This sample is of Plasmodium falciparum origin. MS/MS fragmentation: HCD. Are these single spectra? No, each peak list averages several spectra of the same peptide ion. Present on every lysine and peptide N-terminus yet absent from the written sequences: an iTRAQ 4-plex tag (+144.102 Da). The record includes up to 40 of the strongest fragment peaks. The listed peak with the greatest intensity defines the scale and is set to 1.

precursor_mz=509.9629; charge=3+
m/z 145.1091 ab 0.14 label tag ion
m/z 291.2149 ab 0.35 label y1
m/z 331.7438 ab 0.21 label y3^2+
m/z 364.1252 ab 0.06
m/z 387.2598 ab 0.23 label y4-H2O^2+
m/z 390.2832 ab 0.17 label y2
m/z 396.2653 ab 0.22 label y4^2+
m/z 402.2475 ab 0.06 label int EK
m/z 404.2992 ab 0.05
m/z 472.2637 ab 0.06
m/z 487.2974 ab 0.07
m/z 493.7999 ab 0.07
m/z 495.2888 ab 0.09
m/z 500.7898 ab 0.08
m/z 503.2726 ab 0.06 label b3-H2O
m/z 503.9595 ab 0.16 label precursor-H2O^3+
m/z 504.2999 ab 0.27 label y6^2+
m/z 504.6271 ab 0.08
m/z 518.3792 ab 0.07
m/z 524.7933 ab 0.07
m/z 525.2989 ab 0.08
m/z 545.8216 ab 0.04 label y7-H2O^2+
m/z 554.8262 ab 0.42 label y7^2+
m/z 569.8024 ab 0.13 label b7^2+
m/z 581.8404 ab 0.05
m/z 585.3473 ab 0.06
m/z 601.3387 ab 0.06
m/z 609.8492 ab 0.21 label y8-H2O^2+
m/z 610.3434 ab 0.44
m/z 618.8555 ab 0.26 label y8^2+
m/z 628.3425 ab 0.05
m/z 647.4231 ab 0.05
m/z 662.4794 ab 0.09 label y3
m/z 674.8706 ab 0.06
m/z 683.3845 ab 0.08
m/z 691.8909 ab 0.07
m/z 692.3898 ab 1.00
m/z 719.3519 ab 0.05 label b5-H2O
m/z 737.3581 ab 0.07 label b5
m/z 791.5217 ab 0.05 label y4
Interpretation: FQTSEEKVK
Match confidence: 99%
Modifications: only the fixed ones
Molecular formula: C60[13C]9H114N15[15N]3O20
Residues the ladder does not order: S4-E5